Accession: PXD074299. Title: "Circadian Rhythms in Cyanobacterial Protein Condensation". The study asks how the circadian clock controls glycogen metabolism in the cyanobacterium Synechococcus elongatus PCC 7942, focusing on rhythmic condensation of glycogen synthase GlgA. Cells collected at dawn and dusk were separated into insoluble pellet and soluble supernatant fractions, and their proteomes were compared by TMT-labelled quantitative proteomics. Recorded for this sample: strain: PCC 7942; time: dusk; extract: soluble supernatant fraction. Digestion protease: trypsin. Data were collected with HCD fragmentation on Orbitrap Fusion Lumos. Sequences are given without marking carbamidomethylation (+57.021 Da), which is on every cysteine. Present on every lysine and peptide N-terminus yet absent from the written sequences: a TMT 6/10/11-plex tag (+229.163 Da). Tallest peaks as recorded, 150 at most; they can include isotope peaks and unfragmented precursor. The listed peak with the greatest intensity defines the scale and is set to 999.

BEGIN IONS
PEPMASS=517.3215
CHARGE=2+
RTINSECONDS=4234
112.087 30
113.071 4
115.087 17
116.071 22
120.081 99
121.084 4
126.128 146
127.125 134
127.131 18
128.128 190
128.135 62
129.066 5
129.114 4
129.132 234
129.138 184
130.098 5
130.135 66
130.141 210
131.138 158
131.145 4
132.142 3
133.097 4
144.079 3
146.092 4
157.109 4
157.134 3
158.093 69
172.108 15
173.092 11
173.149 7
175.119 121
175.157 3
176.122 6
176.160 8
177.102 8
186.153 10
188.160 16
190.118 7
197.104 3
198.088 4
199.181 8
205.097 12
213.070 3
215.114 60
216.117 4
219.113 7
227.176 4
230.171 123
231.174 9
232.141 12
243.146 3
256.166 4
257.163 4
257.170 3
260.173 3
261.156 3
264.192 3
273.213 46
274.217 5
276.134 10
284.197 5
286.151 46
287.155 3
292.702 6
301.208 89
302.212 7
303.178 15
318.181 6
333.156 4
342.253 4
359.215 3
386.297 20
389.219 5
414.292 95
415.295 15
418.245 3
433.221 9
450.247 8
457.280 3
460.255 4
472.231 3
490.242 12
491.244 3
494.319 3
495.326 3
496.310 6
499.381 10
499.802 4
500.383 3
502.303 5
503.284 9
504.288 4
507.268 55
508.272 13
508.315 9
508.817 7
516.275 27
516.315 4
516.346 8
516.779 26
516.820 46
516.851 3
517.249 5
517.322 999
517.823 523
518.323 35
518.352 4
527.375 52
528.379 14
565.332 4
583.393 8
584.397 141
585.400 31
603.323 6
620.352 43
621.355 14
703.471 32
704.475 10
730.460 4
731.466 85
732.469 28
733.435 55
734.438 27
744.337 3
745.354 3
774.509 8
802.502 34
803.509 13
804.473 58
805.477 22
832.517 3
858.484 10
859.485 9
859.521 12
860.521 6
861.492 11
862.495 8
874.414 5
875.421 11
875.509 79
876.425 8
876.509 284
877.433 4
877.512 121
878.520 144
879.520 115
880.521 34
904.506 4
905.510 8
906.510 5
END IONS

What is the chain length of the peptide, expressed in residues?
Peptide length = 8 residues.

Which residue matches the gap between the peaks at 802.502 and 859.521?
Measured gap 57.019 versus residue mass 57.021: a match to glycine (G).

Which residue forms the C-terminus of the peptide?
The residue is arginine (R).

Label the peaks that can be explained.
175.119 -> y1 +R; 232.141 -> y2 +G; 303.178 -> y3 +A; 450.247 -> y4 +F; 507.268 -> y5 +G; 620.352 -> y6 +I; 733.435 -> y7 +L; 301.208 -> b1 +A; 414.292 -> b2 +L; 527.375 -> b3 +I; 584.397 -> b4 +G; 731.466 -> b5 +F; 802.502 -> b6 +A; 859.521 -> b7 +G; 157.109 -> y1-H2O; 158.093 -> y1-NH3; 215.114 -> y2-NH3; 286.151 -> y3-NH3; 433.221 -> y4-NH3; 490.242 -> y5-NH3; 603.323 -> y6-NH3; 273.213 -> a1; 386.297 -> a2; 499.381 -> a3; 703.471 -> a5; 774.509 -> a6; 508.315 -> p-H2O 2+; 517.322 -> p 2+; 129.066 -> int(AG); 177.102 -> int(GF-CO); 199.181 -> int(LI-CO); 205.097 -> int(GF); 219.113 -> int(FA); 227.176 -> int(LI); 276.134 -> int(GFA); 284.197 -> int(LIG); 318.181 -> int(IGF); 333.156 -> int(GFAG); 389.219 -> int(IGFA); 112.087 -> imm(R-NH3); 120.081 -> imm(F); 129.114 -> imm(R); 230.171 -> cleaved tag; 126.128 -> tag reporter; 127.125 -> tag reporter; 127.131 -> tag reporter; 128.128 -> tag reporter; 128.135 -> tag reporter; 129.132 -> tag reporter; 129.138 -> tag reporter; 130.135 -> tag reporter; 130.141 -> tag reporter; 131.138 -> tag reporter; 131.145 -> tag reporter; 121.084 -> imm(F) isotope; 132.142 -> tag reporter isotope; 176.122 -> y1 isotope; 216.117 -> y2-NH3 isotope; 231.174 -> cleaved tag isotope; 274.217 -> a1 isotope; 287.155 -> y3-NH3 isotope; 302.212 -> b1 isotope; 415.295 -> b2 isotope; 491.244 -> y5-NH3 isotope; 500.383 -> a3 isotope; 508.272 -> y5 isotope; 508.817 -> p-H2O 2+ isotope; 517.823 -> p 2+ isotope; 518.323 -> p 2+ 2nd isotope; 528.379 -> b3 isotope; 585.400 -> b4 isotope; 621.355 -> y6 isotope; 704.475 -> a5 isotope; 732.469 -> b5 isotope; 734.438 -> y7 isotope; 803.509 -> b6 isotope; 860.521 -> b7 isotope

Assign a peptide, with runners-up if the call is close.
ALIGFAGR
Confidence: near certain, 99%

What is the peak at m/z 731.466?
mz=731.466; ion=b5; description=the first 5 residues (ALIGF), charge 1+